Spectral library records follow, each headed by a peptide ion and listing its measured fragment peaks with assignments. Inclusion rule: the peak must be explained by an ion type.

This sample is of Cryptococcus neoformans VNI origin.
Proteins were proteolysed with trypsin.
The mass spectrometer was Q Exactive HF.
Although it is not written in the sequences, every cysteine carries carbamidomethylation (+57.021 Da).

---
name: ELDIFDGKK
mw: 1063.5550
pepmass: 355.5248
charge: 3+
mz: [84.045,84.081,86.097,88.040,102.055,120.081,129.102,147.112,201.123,215.139,225.123,229.118,297.665,332.228,340.149,411.720,429.244,447.255,576.313,594.323]
intensity: [15.17,7.95,100.00,7.04,6.05,66.55,17.35,8.76,79.64,13.66,15.76,15.17,12.98,9.26,7.01,4.82,5.89,35.94,4.66,34.57]
ion: ["immonium E-H2O","immonium K-NH3","immonium L/I","immonium D","a1","immonium F","y1-H2O","y1","internal LD-CO","a2","b2-H2O","internal LD","y5^2+","y3","b3-H2O","y7^2+","y4-H2O","y4","y5-H2O","y5"]
Estimated probability: 99%

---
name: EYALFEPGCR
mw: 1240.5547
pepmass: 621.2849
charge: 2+
mz: [70.066,84.045,86.097,102.055,120.081,136.076,157.133,175.119,185.128,261.160,265.118,275.102,277.118,293.113,346.140,364.150,459.223,489.224,618.266,765.335]
intensity: [16.70,5.63,100.00,5.67,20.16,13.96,6.46,8.63,6.52,5.75,45.86,10.65,8.79,26.31,26.14,38.72,17.15,77.73,30.18,34.54]
ion: ["immonium P","immonium E-H2O","immonium L/I","a1","immonium F","immonium Y","internal AL-CO","y1","internal AL","internal LF","a2","b2-H2O","internal FE","b2","b3-H2O","b3","b4-H2O","y4","y5","y6"]
Estimated probability: 99%

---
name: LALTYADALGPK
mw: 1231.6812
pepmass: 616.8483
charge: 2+
mz: [70.066,84.081,86.097,129.102,136.076,147.113,157.133,185.128,187.144,197.128,215.139,237.123,244.165,265.118,268.165,286.175,298.212,301.187,381.250,399.259,414.270,485.310,515.780,600.334,607.843,671.371,834.432,935.484]
intensity: [12.63,3.83,100.00,4.90,8.01,3.05,33.74,70.65,9.77,2.70,17.86,2.27,3.25,2.14,3.07,3.85,15.12,10.00,5.42,9.39,2.56,4.54,4.04,6.79,2.67,20.91,14.23,6.64]
ion: ["immonium P","immonium K-NH3","immonium L/I","y1-H2O","immonium Y","y1","a2","b2","internal LT-CO","internal LT-H2O","internal LT","internal TY-CO","y2","internal TY","internal LGP","internal ALT","b3","y3","b4-H2O","b4","y4","y5","y10-H2O^2+","y6","precursor-H2O^2+","y7","y8","y9"]
Estimated probability: 99%